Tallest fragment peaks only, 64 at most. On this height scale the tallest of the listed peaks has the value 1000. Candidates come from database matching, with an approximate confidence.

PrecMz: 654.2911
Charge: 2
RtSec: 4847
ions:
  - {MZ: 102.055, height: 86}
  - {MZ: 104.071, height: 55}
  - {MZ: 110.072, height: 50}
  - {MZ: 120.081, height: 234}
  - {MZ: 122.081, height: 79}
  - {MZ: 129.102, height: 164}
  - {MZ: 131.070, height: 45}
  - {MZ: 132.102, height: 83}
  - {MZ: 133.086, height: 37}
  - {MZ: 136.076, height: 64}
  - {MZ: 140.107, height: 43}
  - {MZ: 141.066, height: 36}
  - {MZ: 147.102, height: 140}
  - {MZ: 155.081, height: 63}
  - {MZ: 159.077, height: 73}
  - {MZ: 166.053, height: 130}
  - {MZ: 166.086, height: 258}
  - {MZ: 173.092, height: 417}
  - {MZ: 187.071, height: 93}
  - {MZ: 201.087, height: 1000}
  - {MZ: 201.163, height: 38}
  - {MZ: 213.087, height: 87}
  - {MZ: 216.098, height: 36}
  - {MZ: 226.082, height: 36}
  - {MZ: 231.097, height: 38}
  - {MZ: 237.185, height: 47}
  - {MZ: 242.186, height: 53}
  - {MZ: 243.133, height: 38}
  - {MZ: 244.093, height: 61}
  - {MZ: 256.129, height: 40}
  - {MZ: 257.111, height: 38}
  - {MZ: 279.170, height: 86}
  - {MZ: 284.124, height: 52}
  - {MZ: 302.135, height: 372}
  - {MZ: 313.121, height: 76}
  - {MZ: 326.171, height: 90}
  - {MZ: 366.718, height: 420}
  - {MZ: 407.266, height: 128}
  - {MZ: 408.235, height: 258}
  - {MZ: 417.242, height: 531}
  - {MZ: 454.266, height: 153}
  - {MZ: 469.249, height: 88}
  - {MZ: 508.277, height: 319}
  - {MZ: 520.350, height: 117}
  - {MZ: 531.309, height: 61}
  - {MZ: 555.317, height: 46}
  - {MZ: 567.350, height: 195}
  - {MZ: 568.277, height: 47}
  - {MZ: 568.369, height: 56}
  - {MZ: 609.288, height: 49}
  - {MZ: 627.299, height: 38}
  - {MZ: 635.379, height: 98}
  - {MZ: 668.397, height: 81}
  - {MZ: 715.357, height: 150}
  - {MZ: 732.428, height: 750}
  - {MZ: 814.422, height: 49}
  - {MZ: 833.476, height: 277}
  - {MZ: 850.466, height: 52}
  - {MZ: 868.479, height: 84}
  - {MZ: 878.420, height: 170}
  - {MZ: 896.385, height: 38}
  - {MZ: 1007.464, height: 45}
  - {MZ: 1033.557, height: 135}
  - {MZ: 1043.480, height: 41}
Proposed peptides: {"GENEYFRVFM[Oxidation]": 0.90}
Elemental formula: C59H82N14O18S
Mass error: +1.9 ppm
Cleavages seen: 7 of 9
Fragment annotation:
| m/z | ion |
|---|---|
| 166.053 | y1 |
| 313.121 | y2 |
| 715.357 | y5 |
| 878.420 | y6 |
| 1007.464 | y7 |
| 187.071 | b2 |
| 896.385 | b7 |
| 814.422 | y6-CH4SO |
| 159.077 | a2 |
| 102.055 | Imm-E |
| 120.081 | Imm-F |
| 136.076 | Imm-Y |

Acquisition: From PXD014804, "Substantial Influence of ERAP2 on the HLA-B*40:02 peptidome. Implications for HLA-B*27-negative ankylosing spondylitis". This one is from Homo sapiens. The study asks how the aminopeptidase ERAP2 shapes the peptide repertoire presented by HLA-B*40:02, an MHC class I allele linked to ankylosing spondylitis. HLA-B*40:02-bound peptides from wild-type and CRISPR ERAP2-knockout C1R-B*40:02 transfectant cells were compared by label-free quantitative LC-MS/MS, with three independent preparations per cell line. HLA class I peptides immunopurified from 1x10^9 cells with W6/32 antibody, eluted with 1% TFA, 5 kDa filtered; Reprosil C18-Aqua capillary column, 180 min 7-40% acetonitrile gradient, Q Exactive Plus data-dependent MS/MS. Conditions of this sample: strain: HMy2.C1R transfected with HLA-B*40:02; material: B lymphoblastoid cells; extract: HLA class I-bound peptides (W6/32 immunoaffinity, acid elution). These are peptides measured without any protease digest. Fragmentation = HCD.